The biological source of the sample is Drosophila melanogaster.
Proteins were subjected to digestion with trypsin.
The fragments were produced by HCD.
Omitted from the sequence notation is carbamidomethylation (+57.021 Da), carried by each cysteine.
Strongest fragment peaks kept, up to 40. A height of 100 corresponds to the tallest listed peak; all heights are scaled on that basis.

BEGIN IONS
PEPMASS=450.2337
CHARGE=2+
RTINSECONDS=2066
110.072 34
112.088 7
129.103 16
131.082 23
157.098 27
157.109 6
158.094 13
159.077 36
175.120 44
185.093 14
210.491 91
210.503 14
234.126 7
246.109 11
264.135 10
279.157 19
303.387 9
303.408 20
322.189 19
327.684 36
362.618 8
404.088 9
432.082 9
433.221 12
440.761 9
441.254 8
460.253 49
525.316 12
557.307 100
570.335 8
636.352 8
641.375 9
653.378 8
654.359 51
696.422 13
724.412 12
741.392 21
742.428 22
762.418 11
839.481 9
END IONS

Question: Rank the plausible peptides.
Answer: SASPPPSTR [99%]

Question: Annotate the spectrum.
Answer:
175.120,y1
460.253,y4
557.307,y5
279.157,y5^2
654.359,y6
327.684,y6^2
741.392,y7
159.077,b2
246.109,b3
157.109,y1-H2O
158.094,y1-NH3
636.352,y6-H2O
131.082,a2
157.098,internal SP-CO
185.093,internal SP
112.088,R-NH3 immonium
Probable second peptide in the scan: RTAPVQAR (2+, m/z 449.77): b5 525.316, y5 570.335, y6 641.375, b6 653.378, b7 724.412, y7 742.428